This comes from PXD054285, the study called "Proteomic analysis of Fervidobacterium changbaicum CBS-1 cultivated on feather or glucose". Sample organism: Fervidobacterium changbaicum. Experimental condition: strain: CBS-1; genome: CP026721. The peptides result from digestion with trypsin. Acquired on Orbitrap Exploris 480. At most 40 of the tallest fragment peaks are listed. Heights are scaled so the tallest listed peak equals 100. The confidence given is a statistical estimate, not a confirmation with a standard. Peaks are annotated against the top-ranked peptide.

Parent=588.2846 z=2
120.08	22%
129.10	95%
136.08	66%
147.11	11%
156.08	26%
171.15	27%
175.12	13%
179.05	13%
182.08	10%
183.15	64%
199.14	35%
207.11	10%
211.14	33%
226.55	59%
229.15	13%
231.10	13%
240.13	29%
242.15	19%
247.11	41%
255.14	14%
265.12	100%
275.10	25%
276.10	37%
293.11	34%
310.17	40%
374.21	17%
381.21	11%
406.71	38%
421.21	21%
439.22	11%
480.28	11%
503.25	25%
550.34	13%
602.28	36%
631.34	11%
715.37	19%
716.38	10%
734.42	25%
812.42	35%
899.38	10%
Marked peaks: [(136.08, "Y immonium"), (182.08, "y1"), (265.12, "a2"), (275.10, "b2-H2O"), (293.11, "b2"), (310.17, "y2"), (374.21, "int. PLY"), (406.71, "y6(2+)"), (421.21, "y3-H2O"), (439.22, "y3"), (503.25, "int. PLYE"), (602.28, "y4"), (631.34, "int. PLYEK"), (715.37, "y5"), (812.42, "y6")]
Proposed peptide: EYAPLYEKY
Match confidence: uncertain
Competing matches: EYAPIYEKY, uncertain
The sequence fits with Ile and with Leu.
Neutral mass: 1174.555 Da